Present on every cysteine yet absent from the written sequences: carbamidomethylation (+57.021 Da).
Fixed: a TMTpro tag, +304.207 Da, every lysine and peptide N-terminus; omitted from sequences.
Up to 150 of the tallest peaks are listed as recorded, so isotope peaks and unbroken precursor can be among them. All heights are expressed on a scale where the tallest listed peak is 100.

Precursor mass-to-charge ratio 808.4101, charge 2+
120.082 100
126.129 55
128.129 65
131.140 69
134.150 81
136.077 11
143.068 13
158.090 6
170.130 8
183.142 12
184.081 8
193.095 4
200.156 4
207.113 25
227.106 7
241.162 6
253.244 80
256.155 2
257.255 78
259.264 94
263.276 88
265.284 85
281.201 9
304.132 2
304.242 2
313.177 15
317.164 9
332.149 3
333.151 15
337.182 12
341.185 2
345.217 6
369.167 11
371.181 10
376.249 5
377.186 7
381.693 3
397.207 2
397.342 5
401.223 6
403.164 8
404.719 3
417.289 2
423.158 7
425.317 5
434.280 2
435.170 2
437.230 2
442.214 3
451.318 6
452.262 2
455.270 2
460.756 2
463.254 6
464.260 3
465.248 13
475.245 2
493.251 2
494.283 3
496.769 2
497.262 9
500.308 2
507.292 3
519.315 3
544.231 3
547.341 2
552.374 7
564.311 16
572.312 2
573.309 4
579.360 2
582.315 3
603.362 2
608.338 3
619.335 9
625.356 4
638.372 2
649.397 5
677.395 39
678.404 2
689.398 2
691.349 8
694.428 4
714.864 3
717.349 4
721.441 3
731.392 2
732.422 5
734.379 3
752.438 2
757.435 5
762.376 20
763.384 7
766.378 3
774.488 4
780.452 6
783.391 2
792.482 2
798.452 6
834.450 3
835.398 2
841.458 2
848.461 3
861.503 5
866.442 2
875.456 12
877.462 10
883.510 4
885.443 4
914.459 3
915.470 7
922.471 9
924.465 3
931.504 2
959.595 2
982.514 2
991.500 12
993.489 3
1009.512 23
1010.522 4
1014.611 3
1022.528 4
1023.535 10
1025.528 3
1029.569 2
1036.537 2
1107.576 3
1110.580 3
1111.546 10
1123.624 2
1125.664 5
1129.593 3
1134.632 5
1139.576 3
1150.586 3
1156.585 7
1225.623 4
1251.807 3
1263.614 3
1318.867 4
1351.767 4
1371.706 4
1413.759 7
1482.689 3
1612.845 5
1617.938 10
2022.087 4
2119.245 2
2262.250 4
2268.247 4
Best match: AMGIMNSFVNDI, tentative, 60%; alternatively anything else, tentative, 40%
Measured neutral mass: 1614.806 Da
Fragment assignments: 120.082 -> imm F | 134.150 -> tag reporter | 131.140 -> tag reporter | 128.129 -> tag reporter | 126.129 -> tag reporter | 677.395 -> b4 | 1009.512 -> b7 | 564.311 -> b3 | 991.500 -> b7-18 | 922.471 -> b6 | 1156.585 -> b8 | 649.397 -> a4 | 376.249 -> b1 | 1010.522 -> b7 isotope | 507.292 -> b2 | 678.404 -> b4 isotope

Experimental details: Origin (species): Cricetulus griseus. Enzyme: trypsin. MS used: timsTOF Pro.